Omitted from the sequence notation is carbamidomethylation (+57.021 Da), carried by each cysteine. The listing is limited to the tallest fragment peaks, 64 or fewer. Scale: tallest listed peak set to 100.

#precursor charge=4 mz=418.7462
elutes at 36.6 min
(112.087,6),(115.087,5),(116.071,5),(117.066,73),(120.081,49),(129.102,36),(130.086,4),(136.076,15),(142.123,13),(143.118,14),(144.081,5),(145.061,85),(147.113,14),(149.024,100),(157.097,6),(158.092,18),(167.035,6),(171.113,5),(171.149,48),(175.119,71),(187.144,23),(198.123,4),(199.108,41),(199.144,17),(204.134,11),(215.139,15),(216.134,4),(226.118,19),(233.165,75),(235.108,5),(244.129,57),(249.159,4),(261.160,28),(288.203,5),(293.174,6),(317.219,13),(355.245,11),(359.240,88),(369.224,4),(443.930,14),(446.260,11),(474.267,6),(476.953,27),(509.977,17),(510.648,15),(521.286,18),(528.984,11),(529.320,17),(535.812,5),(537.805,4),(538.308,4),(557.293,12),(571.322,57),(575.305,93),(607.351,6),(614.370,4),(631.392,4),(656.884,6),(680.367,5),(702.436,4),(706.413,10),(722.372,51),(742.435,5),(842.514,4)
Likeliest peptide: SGVVVRLYARPDAIR (99%)
Observed mass: 1670.956 Da
Annotated peaks:
y3 359.24
b2 145.06
a2 117.07
y1 175.12
y5 571.32
b3 244.13
int VV-CO 171.15
int GV-CO 129.10
y12+++ 476.95
b3-H2O 226.12
y1-NH3 158.09
y14+++ isotope 529.32
int VV 199.14
y13+++ 509.98
imm Y 136.08
y11+++ 443.93
int VVR 355.25
y14+++ 528.98
y12-NH3++ 706.41
imm R-NH3 112.09
int GV 157.10
y11-NH3++ 656.88
y4 474.27
y2 288.20
int YA 235.11
y9++ isotope 538.31
y9++ 537.81
a3 216.13

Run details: Sample: Homo sapiens. Digest: trypsin. Fragmentation was carried out by HCD.